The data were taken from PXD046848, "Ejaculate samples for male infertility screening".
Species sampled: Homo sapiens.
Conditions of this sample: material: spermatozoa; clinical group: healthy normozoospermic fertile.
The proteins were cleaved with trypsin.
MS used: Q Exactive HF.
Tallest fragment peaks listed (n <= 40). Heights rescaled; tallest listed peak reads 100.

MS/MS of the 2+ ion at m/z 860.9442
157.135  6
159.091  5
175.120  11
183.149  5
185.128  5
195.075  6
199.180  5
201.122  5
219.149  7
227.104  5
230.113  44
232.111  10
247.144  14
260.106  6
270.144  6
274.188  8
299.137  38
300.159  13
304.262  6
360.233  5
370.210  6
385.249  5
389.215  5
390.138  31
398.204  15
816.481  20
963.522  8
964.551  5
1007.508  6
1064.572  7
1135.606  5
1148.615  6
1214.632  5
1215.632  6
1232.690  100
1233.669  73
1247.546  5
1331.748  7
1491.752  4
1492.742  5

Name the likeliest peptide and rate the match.
  TQC[Carbamidomethyl]VPATFPLVFNAR [0.99]

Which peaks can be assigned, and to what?
175.120 [y1 +R]; 816.481 [y7]; 963.522 [y8 +F]; 1064.572 [y9 +T]; 1135.606 [y10 +A]; 1232.690 [y11 +P]; 1331.748 [y12 +V]; 1491.752 [y13 +C[Carbamidomethyl]]; 230.113 [b2 +TQ]; 390.138 [b3 +C[Carbamidomethyl]]; 1214.632 [b11]; 1215.632 [y11-NH3]; 219.149 [internal VF-CO]; 232.111 [internal C[Carbamidomethyl]V-CO]; 247.144 [internal VF]; 260.106 [internal C[Carbamidomethyl]V]; 270.144 [internal PAT]